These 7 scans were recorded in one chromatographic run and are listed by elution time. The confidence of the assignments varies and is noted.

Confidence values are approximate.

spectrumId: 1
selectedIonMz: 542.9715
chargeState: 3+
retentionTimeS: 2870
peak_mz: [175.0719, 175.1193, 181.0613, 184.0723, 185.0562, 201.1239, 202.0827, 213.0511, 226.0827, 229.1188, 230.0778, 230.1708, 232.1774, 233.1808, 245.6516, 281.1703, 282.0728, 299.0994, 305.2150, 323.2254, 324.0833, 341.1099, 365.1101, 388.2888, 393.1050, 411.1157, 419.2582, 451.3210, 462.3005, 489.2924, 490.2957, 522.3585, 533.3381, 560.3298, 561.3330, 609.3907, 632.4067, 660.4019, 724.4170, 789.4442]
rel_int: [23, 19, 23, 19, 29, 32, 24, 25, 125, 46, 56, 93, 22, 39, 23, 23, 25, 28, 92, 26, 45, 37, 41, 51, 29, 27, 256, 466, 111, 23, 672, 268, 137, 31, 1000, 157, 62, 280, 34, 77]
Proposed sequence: [TMTpro]-NAAVENDSAK[TMTpro]
Probability: 99%
Could also be: none
Matched intensity: 82% | Protein: Leucine zipper protein 1 (Luzp1, Q9ESV1) | Residues: 711-720 | Precursor neutral mass: 1625.893 Da | Residues whose order the peaks leave open: none
Ion assignments:
internal-VE-28	201.1239
internal-ND-28	202.0827
internal-VE	229.1188
internal-ND	230.0778
whole tag	305.2150
b1	419.2582
y1	451.3210
a2	462.3005
b2	490.2957
y2	522.3585
a3	533.3381
b3	561.3330
y3	609.3907
a4	632.4067
b4	660.4019
y4	724.4170
b5	789.4442

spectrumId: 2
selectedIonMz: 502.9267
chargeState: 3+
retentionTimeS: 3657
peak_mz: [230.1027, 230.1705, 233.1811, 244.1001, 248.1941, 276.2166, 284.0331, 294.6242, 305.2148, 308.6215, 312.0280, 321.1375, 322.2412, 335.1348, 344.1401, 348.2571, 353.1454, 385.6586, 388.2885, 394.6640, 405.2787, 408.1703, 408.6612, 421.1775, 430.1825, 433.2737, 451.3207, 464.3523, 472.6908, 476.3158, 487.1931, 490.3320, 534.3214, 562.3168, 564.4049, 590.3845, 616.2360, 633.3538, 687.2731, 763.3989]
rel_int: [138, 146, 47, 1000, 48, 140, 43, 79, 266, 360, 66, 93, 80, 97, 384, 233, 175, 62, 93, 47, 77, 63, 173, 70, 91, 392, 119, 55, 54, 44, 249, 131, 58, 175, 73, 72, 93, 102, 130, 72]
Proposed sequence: [Acetyl]-MDLGEEPLEK[TMTpro]
Probability: 50%
Could also be: none
Precursor neutral mass: 1505.758 Da
Ion assignments:
whole tag	305.2148
y1	451.3207

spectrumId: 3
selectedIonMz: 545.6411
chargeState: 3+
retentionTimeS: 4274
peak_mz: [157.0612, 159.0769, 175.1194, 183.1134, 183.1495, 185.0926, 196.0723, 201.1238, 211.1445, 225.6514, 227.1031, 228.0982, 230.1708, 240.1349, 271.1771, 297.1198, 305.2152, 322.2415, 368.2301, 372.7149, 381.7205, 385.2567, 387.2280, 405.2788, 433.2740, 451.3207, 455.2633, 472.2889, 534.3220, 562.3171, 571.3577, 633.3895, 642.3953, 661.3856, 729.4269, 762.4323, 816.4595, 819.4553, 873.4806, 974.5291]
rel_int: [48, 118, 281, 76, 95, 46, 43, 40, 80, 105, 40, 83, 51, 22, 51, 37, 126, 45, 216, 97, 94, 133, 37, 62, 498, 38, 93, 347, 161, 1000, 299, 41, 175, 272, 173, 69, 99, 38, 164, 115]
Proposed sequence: [TMTpro]-QEVTGSSAVSPIR
Probability: 99%
Could also be: none
Matched intensity: 87% | Protein: Connector enhancer of kinase suppressor of ras 2 (Cnksr2, Q9Z1T4) | Residues: 747-759 | Precursor neutral mass: 1633.901 Da | Residues whose order the peaks leave open: P11-I12
Ion assignments:
internal-TG	159.0769
y1	175.1194
internal-VT-18	183.1134
internal-PI-28	183.1495
internal-SP	185.0926
internal-VT	201.1238
internal-PI	211.1445
y2-17	271.1771
whole tag	305.2152
y3-17	368.2301
y3	385.2567
a1	405.2788
b1	433.2740
y4-17	455.2633
y4	472.2889
a2	534.3220
b2	562.3171
y5	571.3577
a3	633.3895
y6	642.3953
b3	661.3856
y7	729.4269
b4	762.4323
y8	816.4595
b5	819.4553
y9	873.4806
y10	974.5291

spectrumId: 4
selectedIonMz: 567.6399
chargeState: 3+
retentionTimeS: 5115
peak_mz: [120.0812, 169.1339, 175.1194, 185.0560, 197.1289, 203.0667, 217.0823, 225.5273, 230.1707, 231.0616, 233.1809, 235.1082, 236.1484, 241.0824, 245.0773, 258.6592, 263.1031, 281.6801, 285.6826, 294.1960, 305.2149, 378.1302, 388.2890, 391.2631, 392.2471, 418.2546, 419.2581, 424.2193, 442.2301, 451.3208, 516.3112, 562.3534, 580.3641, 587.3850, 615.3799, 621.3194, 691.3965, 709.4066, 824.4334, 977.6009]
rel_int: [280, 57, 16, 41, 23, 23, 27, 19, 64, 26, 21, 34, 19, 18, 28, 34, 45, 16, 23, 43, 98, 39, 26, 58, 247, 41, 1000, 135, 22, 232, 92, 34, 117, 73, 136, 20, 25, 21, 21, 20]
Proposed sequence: [TMTpro]-NPVFDDEEK[TMTpro]
Probability: 99%
Could also be: none
Matched intensity: 76% | Precursor neutral mass: 1699.898 Da | Residues whose order the peaks leave open: F4-D5
Ion assignments:
F immonium	120.0812
internal-PV-28	169.1339
internal-PV	197.1289
internal-DD-28	203.0667
internal-DE-28	217.0823
internal-DD	231.0616
internal-FD-28	235.1082
internal-DE	245.0773
internal-FD	263.1031
y2-18^2	281.6801
whole tag	305.2149
internal-FDD	378.1302
a1	391.2631
b1	419.2581
y1	451.3208
b2	516.3112
y2-18	562.3534
y2	580.3641
a3	587.3850
b3	615.3799
y3-18	691.3965
y3	709.4066
y4	824.4334

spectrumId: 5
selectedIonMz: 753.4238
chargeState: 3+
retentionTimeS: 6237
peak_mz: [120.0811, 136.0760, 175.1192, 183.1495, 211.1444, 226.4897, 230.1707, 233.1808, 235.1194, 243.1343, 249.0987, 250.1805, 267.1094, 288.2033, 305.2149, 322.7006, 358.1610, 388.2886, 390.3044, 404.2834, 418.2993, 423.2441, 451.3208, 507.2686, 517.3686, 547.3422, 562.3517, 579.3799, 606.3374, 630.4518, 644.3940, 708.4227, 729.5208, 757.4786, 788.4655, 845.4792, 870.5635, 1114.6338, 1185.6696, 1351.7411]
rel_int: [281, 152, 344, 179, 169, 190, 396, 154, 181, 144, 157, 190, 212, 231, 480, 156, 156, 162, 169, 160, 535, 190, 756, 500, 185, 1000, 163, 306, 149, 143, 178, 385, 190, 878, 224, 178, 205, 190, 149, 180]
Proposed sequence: [TMTpro]-LEPIIEDAVEHEQK[TMTpro]
Probability: 99%
Could also be: none
Matched intensity: 62% | Precursor neutral mass: 2257.250 Da | Residues whose order the peaks leave open: E6-D7, V9-E10
Ion assignments:
internal-PI-28	183.1495
internal-PI	211.1444
internal-IE	243.1343
internal-EH-18	249.0987
internal-EH	267.1094
whole tag	305.2149
internal-IED	358.1610
a1	390.3044
b1	418.2993
y4^2	423.2441
y1	451.3208
b2	547.3422
y2-17	562.3517
y2	579.3799
b3	644.3940
y3	708.4227
b4	757.4786
y4	845.4792
b5	870.5635
b7	1114.6338
b8	1185.6696

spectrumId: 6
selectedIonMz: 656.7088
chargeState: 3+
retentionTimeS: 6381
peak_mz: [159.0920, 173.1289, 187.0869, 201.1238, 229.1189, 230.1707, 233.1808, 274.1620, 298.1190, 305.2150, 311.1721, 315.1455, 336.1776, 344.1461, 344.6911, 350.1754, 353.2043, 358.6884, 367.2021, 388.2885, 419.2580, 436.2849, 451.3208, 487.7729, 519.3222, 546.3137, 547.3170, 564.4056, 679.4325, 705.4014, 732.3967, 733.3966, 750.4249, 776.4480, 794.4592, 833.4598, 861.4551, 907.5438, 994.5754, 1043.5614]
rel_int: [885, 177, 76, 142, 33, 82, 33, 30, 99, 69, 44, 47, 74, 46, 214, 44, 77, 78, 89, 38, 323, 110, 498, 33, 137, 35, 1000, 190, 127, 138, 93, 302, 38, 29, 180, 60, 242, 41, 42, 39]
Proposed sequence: [TMTpro]-NQWQLSLDDLK[TMTpro]
Probability: 99%
Could also be: none
Matched intensity: 79% | Protein: 2',3'-cyclic-nucleotide 3'-phosphodiesterase (Cnp, P13233) | Residues: 164-174 | Precursor neutral mass: 1967.105 Da | Residues whose order the peaks leave open: none
Ion assignments:
W immonium	159.0920
internal-LS-28	173.1289
internal-LS	201.1238
internal-LD	229.1189
whole tag	305.2150
internal-QW	315.1455
internal-LDD	344.1461
b1	419.2580
y1	451.3208
a2	519.3222
b2	547.3170
y2	564.4056
y3	679.4325
a3	705.4014
b3	733.3966
y4-18	776.4480
y4	794.4592
a4	833.4598
b4	861.4551
y5	907.5438
y6	994.5754
b6-18	1043.5614

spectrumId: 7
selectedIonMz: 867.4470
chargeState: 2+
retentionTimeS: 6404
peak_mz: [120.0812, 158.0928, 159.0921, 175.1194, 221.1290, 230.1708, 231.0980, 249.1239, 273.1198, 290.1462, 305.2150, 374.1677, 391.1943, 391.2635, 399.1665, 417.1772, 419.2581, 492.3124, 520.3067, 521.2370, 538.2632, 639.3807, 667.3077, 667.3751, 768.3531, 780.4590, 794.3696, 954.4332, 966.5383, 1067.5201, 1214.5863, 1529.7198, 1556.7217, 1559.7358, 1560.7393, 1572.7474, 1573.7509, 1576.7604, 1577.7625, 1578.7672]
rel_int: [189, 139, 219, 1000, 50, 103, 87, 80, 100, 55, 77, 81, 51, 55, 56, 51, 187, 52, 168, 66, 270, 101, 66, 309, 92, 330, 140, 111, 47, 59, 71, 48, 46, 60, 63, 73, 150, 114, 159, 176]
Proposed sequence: [TMTpro]-NTFLWTEFTDR
Probability: 99%
Could also be: none
Matched intensity: 79% | Protein: Type 1 phosphatidylinositol 4,5-bisphosphate 4-phosphatase (Pip4p1, Q5PPM8) | Residues: 186-196 | Precursor neutral mass: 1732.879 Da | Residues whose order the peaks leave open: none
Ion assignments:
F immonium	120.0812
y1-17	158.0928
W immonium	159.0921
y1	175.1194
internal-TF-28	221.1290
internal-TE	231.0980
internal-TF	249.1239
y2-17	273.1198
y2	290.1462
whole tag	305.2150
y3-17	374.1677
y3	391.1943
a1	391.2635
internal-WTE-18	399.1665
internal-WTE	417.1772
b1	419.2581
a2	492.3124
b2	520.3067
y4-17	521.2370
y4	538.2632
a3	639.3807
y5	667.3077
b3	667.3751
y6	768.3531
b4	780.4590
y7	954.4332
b5	966.5383
y8	1067.5201
y9	1214.5863

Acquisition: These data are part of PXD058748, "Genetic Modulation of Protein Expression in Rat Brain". Sample origin: Rattus norvegicus. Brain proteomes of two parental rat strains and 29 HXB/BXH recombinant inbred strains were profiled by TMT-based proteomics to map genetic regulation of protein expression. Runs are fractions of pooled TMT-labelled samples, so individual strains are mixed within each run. Recorded for this sample: material: whole brain. The protein sample was treated with trypsin for digestion. MS2 spectra: HCD, acquired on Orbitrap Fusion.